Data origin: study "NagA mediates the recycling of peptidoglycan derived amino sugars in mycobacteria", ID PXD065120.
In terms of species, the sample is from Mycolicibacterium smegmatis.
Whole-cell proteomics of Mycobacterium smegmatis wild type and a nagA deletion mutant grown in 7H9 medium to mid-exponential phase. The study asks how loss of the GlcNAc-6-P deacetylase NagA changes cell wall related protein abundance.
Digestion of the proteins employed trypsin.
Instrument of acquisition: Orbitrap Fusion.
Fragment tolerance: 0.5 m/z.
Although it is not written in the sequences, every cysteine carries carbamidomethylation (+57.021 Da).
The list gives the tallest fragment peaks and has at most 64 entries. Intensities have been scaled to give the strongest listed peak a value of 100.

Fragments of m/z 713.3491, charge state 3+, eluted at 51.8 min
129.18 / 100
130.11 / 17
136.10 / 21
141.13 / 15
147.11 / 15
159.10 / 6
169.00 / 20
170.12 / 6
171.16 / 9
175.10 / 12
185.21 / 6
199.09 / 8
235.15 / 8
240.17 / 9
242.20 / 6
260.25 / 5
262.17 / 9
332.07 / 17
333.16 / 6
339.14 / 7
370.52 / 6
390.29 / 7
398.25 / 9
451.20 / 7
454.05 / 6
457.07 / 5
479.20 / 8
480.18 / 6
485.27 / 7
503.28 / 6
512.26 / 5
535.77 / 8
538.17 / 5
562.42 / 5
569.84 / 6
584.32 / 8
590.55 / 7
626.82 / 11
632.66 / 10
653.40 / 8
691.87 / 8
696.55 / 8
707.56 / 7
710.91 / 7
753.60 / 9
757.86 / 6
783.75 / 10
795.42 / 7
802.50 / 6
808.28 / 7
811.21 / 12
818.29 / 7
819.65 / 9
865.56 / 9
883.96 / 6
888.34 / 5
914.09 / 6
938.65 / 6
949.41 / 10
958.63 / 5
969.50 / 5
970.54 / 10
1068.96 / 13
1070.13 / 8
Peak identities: 147.11 [y1 +K]; 262.17 [y2 +D]; 503.28 [y4 +KL]; 795.42 [y6 +YE]; 398.25 [y6^2+]; 958.63 [y7 +Y]; 783.75 [y12^2+]; 949.41 [y15^2+ +PAY]; 242.20 [b2 +IK]; 339.14 [b3 +P]; 818.29 [b13^2+]; 129.18 [y1-H2O]; 485.27 [y4-H2O]; 136.10 [imm Y]
Top candidate: IKPAYFTDDEYYEKLDK
Conf.: near certain
Matched intensity: 35%; Bond coverage: 8 of 16; Neutral mass: 2137.025 Da; Order taken from the database: I1-K2, A4-Y5, F6-E10, Y12-E13, K14-L15